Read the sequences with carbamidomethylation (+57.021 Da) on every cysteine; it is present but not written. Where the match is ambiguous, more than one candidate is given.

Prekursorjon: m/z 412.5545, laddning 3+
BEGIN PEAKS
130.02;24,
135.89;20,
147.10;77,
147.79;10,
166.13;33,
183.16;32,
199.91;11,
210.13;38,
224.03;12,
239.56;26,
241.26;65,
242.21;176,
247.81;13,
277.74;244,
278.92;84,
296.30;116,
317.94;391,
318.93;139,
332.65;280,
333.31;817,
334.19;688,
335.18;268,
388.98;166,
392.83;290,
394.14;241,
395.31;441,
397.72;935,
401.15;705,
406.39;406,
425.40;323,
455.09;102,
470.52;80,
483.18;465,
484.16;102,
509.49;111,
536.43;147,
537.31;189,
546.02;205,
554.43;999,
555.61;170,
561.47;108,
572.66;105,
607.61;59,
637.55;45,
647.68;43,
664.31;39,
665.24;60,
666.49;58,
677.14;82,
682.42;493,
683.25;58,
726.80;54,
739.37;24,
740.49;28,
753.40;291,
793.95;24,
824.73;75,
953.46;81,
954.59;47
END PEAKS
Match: [+26.0157]-RLEEQAAQHK
Assignment confidence: 0.85
Alternative assignments: nothing close
Mods: an acetaldehyde adduct on the N-terminus; Bonds covered: 6 of 9; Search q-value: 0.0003; Source protein: Plectin (PLEC, Q15149); Protein positions: 2016-2025; Measured neutral mass: 1234.642 Da; Order not shown by the fragments: E4-A6, Q8-H9
Peaks accounted for: {"554.43": "y5 or b4", "682.42": "y6 or b5", "483.18": "y4", "395.31": "y3-17", "406.39": "y7^2", "425.40": "b3", "753.40": "b6", "277.74": "y5^2 or b4^2", "537.31": "b4-17 or y5-17", "242.21": "y4^2", "536.43": "b4-18 or b9-18^2", "296.30": "b2", "484.16": "y4 13C", "147.10": "y1", "824.73": "b7", "183.16": "b1"}

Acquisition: The sample was prepared from Homo sapiens. Sample conditions: strain: MCF-7; material: cells; extract: immunoprecipitate, in-gel trypsin digest. Protein cleavage by trypsin. Low-resolution MS/MS; allow 0.5 m/z on fragment masses.